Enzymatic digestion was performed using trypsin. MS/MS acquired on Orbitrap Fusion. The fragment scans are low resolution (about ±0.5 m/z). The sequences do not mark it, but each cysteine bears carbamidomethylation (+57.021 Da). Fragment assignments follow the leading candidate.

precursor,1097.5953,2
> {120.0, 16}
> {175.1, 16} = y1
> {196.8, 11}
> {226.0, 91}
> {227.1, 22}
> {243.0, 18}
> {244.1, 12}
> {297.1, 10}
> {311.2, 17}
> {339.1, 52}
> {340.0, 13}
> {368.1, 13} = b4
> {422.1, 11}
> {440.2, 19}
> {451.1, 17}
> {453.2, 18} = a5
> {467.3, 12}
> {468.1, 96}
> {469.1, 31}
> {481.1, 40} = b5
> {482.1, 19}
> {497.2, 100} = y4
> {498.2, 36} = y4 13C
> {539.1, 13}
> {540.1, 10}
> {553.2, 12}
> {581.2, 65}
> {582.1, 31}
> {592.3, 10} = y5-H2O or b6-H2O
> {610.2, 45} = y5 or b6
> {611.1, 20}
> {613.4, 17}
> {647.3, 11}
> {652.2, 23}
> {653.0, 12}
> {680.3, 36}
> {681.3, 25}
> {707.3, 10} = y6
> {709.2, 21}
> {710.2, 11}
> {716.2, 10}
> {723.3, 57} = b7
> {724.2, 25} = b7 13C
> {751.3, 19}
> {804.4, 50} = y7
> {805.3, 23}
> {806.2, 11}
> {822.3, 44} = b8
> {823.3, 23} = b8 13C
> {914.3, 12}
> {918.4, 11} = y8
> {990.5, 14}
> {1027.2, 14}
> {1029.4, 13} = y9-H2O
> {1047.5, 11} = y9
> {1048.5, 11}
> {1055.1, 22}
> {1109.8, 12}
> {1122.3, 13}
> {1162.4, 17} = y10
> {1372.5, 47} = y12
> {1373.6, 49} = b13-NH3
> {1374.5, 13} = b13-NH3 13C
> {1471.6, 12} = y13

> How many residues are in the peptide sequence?
Length: 20 residues.

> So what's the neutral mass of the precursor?
2193.176 Da, obtained as 2 × (m/z − 1.00728).

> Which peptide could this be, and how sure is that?
AAPQLEIVPLDENPPLPPQR (very high)

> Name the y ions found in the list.
y1, y4, y6, y7, y8, y9, y10, y12 and y13.